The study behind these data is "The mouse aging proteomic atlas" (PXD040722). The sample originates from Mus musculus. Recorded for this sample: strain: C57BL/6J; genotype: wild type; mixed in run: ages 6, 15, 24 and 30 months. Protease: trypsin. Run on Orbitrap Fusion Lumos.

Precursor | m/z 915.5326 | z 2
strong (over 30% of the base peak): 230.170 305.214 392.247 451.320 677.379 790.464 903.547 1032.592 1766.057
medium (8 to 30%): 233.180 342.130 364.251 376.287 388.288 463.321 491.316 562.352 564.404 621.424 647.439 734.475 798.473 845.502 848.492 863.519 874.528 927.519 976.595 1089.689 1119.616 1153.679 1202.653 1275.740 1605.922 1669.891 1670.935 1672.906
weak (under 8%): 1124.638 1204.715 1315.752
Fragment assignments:
| m/z | ion |
|---|---|
| 451.320 | y1 +K[TMTpro] |
| 564.404 | y2 +L |
| 798.473 | y4 +SM[Oxidation] |
| 927.519 | y5 +E |
| 1153.679 | y7 +LI |
| 392.247 | b1 +[TMTpro]-S |
| 491.316 | b2 +V |
| 562.352 | b3 +A |
| 677.379 | b4 +D |
| 790.464 | b5 +L |
| 903.547 | b6 +I |
| 1032.592 | b7 +E |
| 1119.616 | b8 +S |
| 647.439 | y3-CH4SO |
| 734.475 | y4-CH4SO |
| 863.519 | y5-CH4SO |
| 976.595 | y6-CH4SO |
| 1089.689 | y7-CH4SO |
| 1204.715 | y8-CH4SO |
| 1202.653 | b9-CH4SO |
| 1315.752 | b10-CH4SO |
| 364.251 | a1 |
| 463.321 | a2 |
| 305.214 | tag ion |
Putative peptide: [TMTpro]-SVADLIESM[Oxidation]LK[TMTpro] (prob. 0.99)
Chemical formula: C68[13C]14H142N14[15N]4O25S | Monoisotopic mass: 1829.0465 Da | Precursor error: +2.2 ppm | Intensity explained: 70% | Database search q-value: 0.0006 | Source protein: L-lactate dehydrogenase B chain (Ldhb, P16125) | Protein positions: 256-266 | Precursor neutral mass: 1829.051 Da | Order taken from the database: none